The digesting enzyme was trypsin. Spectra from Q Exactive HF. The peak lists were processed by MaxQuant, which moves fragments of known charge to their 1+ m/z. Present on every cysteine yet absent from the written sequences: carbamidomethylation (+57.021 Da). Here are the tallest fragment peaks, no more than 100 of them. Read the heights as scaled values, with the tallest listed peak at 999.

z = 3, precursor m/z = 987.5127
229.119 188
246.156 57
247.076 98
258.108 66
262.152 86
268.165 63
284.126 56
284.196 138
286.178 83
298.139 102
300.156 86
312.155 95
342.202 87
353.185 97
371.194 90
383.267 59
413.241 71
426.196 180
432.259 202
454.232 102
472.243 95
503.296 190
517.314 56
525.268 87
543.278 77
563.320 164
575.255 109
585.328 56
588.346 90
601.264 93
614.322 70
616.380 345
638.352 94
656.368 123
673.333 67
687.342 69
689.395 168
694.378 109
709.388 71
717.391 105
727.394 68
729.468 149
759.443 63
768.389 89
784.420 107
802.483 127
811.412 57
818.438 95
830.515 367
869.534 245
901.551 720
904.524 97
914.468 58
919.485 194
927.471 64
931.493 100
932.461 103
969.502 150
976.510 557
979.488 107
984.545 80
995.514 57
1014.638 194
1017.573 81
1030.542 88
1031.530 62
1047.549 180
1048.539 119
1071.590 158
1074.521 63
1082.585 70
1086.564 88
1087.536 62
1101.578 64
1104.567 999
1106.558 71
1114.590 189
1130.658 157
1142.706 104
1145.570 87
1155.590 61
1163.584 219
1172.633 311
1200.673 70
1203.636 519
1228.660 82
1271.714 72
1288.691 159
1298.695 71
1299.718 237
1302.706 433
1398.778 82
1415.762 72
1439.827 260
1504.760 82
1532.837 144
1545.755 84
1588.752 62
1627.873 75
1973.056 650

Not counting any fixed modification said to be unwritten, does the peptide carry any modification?
No, there is none to report.

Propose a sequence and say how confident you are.
TAIADLAAGFVEEGEAIVVGAGTTTQELAR
Confidence: 0.99

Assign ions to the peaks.
246.16 y2; 717.39 y6; 818.44 y7; 919.49 y8; 976.51 y9; 1047.55 y10; 1104.57 y11; 1203.64 y12; 1302.71 y13; 1415.76 y14; 286.18 b3; 472.24 b5; 585.33 b6; 656.37 b7; 727.39 b8; 784.42 b9; 931.49 b10; 1030.54 b11; 1545.76 b16; 300.16 y5-NH3(2+); 1086.56 y11-H2O; 1087.54 y11-NH3; 1398.78 y14-NH3; 268.17 b3-H2O; 454.23 b5-H2O; 638.35 b7-H2O; 709.39 b8-H2O; 258.11 int GEA; 284.20 int AIV; 353.19 int QEL-H2O; 371.19 int QEL; 383.27 int AIVV; 413.24 int IADL